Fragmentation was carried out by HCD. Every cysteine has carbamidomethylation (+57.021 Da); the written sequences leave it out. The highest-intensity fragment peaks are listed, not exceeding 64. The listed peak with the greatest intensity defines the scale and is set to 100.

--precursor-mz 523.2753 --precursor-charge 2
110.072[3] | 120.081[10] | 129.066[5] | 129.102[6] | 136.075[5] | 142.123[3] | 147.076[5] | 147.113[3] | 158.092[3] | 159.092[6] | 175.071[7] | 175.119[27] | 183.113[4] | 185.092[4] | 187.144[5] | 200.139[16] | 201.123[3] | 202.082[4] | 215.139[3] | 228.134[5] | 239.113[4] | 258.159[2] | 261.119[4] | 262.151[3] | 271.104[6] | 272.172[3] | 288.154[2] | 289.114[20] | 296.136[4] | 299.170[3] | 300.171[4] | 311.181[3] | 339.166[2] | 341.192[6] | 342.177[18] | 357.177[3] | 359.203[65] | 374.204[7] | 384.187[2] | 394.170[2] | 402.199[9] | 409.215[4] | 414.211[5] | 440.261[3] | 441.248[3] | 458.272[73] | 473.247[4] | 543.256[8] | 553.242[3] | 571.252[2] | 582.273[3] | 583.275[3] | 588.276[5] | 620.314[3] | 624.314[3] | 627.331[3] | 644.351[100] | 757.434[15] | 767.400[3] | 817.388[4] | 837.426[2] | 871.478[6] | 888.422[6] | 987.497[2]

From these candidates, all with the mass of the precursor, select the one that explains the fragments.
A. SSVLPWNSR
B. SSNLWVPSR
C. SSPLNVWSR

B = SSNLWVPSR. The matched b and y ions number 4 for A, 11 for B and 4 for C.

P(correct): 0.99
Annotated peaks: {"175.119": "y1", "262.151": "y2", "359.203": "y3", "458.272": "y4", "644.351": "y5", "757.434": "y6", "871.478": "y7", "175.071": "b2", "289.114": "b3", "402.199": "b4", "588.276": "b5", "158.092": "y1-17", "341.192": "y3-18", "342.177": "y3-17", "440.261": "y4-18", "441.248": "y4-17", "271.104": "b3-18", "384.187": "b4-18", "571.252": "b5-17", "147.076": "a2", "261.119": "a3", "374.204": "a4", "185.092": "PS internal", "200.139": "NL-28 internal", "202.082": "SN internal", "228.134": "NL internal", "300.171": "LW internal", "414.211": "NLW internal", "159.092": "imm(W)"}